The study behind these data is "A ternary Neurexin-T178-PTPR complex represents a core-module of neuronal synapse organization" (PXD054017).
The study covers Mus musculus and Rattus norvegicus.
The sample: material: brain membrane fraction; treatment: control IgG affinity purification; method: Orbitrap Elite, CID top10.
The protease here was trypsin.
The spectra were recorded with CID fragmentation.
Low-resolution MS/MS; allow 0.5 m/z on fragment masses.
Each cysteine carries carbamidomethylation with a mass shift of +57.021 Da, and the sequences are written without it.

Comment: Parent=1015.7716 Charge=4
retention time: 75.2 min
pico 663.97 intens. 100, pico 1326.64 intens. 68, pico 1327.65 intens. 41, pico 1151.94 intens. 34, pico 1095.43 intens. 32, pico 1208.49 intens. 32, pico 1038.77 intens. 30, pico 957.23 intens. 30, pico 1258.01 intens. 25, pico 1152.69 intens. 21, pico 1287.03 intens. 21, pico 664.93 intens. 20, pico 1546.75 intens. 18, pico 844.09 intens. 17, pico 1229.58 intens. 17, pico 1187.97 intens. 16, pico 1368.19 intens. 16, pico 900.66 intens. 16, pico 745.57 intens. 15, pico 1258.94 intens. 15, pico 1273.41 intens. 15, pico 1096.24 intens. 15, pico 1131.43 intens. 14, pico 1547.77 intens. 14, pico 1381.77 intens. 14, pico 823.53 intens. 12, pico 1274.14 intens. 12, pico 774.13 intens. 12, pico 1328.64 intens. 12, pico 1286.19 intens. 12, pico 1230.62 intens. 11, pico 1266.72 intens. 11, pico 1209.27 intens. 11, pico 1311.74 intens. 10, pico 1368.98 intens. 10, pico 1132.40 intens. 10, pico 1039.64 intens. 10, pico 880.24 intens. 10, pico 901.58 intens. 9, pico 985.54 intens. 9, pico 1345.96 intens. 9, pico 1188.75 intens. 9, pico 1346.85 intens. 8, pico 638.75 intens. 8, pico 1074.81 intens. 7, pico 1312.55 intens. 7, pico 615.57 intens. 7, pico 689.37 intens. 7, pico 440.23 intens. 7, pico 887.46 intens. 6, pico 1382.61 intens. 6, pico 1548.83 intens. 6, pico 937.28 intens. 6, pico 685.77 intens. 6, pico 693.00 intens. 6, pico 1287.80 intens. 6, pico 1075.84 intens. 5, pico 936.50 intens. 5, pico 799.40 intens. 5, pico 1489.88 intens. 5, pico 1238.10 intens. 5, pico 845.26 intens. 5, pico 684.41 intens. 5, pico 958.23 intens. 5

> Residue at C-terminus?
Residue: arginine (R).

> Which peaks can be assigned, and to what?
440.23 [y3]; 615.57 [y9(2+)]; 663.97 [y10(2+)]; 684.41 [y5]; 685.77 [b12(2+)]; 689.37 [b6]; 693.00 [b18(3+)]; 745.57 [y11(2+)]; 774.13 [y12(2+)]; 799.40 [y6]; 823.53 [y13(2+)]; 844.09 [b15(2+)]; 880.24 [y14(2+)]; 900.66 [b16(2+)]; 936.50 [y15(2+)]; 957.23 [b17(2+)]; 985.54 [y7]; 1038.77 [b18(2+)]; 1074.81 [y17(2+)]; 1095.43 [b19(2+)]; 1131.43 [y18(2+)]; 1151.94 [b20(2+)]; 1187.97 [y19(2+)]; 1208.49 [b21(2+)]; 1229.58 [y9]; 1230.62 [y9+i]; 1258.01 [b22(2+)]; 1273.41 [y32(3+)]; 1286.19 [b23(2+)]; 1311.74 [y33(3+)]; 1326.64 [y10]; 1327.65 [y10+i]; 1345.96 [y22(2+)]; 1368.19 [b24(2+)]; 1489.88 [y11]; 1546.75 [y12]; 1547.77 [y12+i]

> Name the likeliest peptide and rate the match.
{"KDPYGKPVDLWACGVILYILLVGYPPFWDEDQHR": "99%"}

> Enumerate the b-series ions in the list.
b6, b12, b15, b16, b17, b18, b19, b20, b21, b22, b23 and b24.